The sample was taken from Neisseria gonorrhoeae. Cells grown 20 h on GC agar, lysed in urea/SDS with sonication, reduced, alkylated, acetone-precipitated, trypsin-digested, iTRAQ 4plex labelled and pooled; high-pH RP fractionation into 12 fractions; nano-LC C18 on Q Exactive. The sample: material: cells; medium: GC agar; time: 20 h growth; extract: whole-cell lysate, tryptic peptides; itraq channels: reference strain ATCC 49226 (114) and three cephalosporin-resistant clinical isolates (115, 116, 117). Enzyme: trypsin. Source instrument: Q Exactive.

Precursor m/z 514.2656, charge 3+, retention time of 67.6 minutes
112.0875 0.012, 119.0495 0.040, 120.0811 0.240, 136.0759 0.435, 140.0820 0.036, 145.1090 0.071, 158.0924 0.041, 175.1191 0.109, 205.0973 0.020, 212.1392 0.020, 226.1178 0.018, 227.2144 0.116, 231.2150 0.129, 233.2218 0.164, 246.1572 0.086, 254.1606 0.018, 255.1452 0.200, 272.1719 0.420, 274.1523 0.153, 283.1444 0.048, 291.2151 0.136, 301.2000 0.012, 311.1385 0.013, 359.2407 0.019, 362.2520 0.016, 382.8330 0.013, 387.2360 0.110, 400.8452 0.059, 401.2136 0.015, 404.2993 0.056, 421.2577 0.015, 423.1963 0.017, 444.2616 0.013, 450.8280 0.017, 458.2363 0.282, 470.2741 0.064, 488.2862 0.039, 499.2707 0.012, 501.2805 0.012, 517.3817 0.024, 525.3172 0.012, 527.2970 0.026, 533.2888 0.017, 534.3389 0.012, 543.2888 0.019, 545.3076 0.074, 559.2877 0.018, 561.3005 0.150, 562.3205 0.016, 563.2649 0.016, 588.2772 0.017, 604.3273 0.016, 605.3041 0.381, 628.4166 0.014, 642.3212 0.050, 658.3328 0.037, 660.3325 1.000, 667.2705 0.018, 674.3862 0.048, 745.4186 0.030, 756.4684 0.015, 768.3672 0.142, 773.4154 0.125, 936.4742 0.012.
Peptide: (+144.10)-ELTGDIYFGEPR 0.99
PTMs: an iTRAQ 4-plex tag on the N-terminus; Molecular formula: C67[13C]3H105N16[15N]O22; Explained intensity: 76%; Backbone bonds with an ion: 11 of 11; From protein: 3-isopropylmalate dehydrogenase (leuB, Q5F8T6); Location: 134-145; Species: Neisseria gonorrhoeae; Neutral mass: 1539.775 Da; Order not shown by the fragments: none
Annotation:
112.0875 0.012 imm(R-17), 119.0495 0.040 none, 120.0811 0.240 imm(F), 136.0759 0.435 imm(Y), 140.0820 0.036 none, 145.1090 0.071 tag ion, 158.0924 0.041 y1-17, 175.1191 0.109 y1, 205.0973 0.020 FG internal, 212.1392 0.020 none, 226.1178 0.018 none, 227.2144 0.116 none, 231.2150 0.129 none, 233.2218 0.164 none, 246.1572 0.086 a1, 254.1606 0.018 y2-18, 255.1452 0.200 y2-17, 272.1719 0.420 y2, 274.1523 0.153 b1, 283.1444 0.048 YF-28 internal, 291.2151 0.136 none, 301.2000 0.012 none, 311.1385 0.013 YF internal, 359.2407 0.019 a2, 362.2520 0.016 none, 382.8330 0.013 none, 387.2360 0.110 b2, 400.8452 0.059 none, 401.2136 0.015 y3, 404.2993 0.056 none, 421.2577 0.015 none, 423.1963 0.017 none, 444.2616 0.013 none, 450.8280 0.017 none, 458.2363 0.282 y4, 470.2741 0.064 b3-18, 488.2862 0.039 b3, 499.2707 0.012 none, 501.2805 0.012 none, 517.3817 0.024 none, 525.3172 0.012 none, 527.2970 0.026 b4-18, 533.2888 0.017 none, 534.3389 0.012 none, 543.2888 0.019 none, 545.3076 0.074 b4, 559.2877 0.018 none, 561.3005 0.150 none, 562.3205 0.016 none, 563.2649 0.016 none, 588.2772 0.017 y5-17, 604.3273 0.016 none, 605.3041 0.381 y5, 628.4166 0.014 none, 642.3212 0.050 b5-18, 658.3328 0.037 none, 660.3325 1.000 b5, 667.2705 0.018 none, 674.3862 0.048 none, 745.4186 0.030 a6, 756.4684 0.015 none, 768.3672 0.142 y6, 773.4154 0.125 b6, 936.4742 0.012 b7.